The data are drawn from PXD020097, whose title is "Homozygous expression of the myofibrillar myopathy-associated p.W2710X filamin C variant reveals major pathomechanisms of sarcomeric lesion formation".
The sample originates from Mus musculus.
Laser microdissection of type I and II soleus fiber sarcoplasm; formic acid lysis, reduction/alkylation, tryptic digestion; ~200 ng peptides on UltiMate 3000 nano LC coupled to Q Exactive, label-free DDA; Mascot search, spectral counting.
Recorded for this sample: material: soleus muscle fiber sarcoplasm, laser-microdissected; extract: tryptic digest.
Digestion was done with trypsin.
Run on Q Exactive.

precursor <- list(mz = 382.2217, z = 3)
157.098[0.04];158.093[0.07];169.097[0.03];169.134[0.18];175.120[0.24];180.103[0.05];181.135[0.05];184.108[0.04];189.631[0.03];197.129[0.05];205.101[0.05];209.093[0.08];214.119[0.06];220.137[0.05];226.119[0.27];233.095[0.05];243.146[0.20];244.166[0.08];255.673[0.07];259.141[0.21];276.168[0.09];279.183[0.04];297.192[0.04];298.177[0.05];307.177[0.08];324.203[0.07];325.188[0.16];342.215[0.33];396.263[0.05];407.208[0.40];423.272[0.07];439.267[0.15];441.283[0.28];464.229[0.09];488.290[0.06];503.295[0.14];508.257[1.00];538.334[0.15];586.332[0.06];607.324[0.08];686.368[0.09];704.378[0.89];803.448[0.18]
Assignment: VNKVPVTMTR, 99%
Formula: C49H89N15O14S; Monoisotopic mass: 1143.6434 Da; Backbone bonds with an ion: 8 of 9; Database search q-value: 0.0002; Protein match: Titin (Ttn, A2ASS6); Location: 31770-31779; Protein's organism: Mus musculus; Measured neutral mass: 1143.643 Da
Fragment ions:
158.09: y(1)-NH3
169.13: int. VP-CO
175.12: y(1)
197.13: int. VP
205.10: int. TM-CO
214.12: b(2)
233.10: int. TM
243.15: int. NK
259.14: y(2)-NH3
276.17: y(2)
298.18: int. PVT
324.20: b(3)-H2O
325.19: b(3)-NH3
342.22: b(3)
407.21: y(3)
423.27: b(4)-H2O
439.27: int. NKVP
441.28: b(4)
508.26: y(4)
538.33: b(5)
607.32: y(5)
686.37: y(6)-H2O
704.38: y(6)
803.45: y(7)